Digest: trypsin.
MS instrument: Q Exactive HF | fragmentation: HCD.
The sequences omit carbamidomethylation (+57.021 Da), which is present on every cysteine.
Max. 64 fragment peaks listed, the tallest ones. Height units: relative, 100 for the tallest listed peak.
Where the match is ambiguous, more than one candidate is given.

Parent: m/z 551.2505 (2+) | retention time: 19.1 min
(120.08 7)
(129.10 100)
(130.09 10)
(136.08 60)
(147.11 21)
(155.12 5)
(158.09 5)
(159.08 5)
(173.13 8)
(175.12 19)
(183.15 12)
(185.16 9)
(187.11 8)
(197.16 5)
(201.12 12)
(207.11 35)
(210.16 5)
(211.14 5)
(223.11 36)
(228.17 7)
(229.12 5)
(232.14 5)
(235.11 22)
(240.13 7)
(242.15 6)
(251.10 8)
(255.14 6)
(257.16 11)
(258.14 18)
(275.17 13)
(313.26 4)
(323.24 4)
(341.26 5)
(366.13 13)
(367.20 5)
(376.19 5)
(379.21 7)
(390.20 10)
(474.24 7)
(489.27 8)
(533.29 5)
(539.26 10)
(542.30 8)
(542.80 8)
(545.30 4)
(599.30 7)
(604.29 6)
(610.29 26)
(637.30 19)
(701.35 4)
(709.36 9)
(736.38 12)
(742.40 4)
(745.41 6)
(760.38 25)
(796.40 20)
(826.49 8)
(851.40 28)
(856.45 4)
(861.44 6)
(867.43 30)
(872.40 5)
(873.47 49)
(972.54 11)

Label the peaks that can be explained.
{"y1 +R": 175.12, "y2 +G": 232.14, "y4 +NQ": 474.24, "y5 +Y": 637.30, "y6 +V": 736.38, "y7 +D": 851.40, "b2 +SY": 251.10, "b3 +D": 366.13, "y1-17": 158.09, "a2": 223.11, "imm. Y": 136.08}

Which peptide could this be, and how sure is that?
SYDVYNQGR (99%)

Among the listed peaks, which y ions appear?
y1, y2, y4, y5, y6 and y7.

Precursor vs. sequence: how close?
m/z (calc) = 551.2516; error = -2.0 ppm.